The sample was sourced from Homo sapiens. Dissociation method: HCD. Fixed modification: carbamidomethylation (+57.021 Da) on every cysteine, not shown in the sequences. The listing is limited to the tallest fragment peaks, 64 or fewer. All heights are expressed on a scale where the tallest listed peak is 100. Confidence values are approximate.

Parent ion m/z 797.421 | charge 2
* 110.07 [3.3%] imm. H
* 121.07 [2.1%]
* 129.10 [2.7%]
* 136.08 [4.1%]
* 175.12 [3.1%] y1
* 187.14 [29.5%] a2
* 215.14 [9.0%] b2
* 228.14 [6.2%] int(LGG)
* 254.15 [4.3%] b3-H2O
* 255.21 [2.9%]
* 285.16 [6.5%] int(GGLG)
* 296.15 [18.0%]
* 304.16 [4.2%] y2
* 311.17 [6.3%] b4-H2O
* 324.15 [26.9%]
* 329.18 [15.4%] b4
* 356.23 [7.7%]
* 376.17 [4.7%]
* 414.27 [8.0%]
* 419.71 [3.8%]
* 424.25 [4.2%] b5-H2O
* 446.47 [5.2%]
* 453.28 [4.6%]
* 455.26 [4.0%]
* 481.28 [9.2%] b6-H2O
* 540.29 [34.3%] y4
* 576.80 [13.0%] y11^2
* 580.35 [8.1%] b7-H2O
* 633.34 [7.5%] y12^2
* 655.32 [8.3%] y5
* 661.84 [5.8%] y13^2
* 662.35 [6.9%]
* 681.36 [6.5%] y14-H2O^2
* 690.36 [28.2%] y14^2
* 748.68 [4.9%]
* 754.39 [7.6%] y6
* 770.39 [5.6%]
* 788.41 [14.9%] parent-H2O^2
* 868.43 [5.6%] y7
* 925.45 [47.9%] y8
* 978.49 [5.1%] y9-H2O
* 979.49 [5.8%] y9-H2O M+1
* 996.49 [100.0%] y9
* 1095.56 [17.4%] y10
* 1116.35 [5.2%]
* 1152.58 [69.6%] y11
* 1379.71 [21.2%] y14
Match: TLGGLGVAGNVDHVER - confident, 99%
Theoretical neutral mass: 1592.8271 Da
Backbone bonds with an ion: 13 of 15
Source protein: Kelch-like protein 29 (KLHL29, Q96CT2)
Residues: 687-702
Taxon: Homo sapiens
Observed mass: 1592.827 Da
Order taken from the database: T1-L2, H13-V14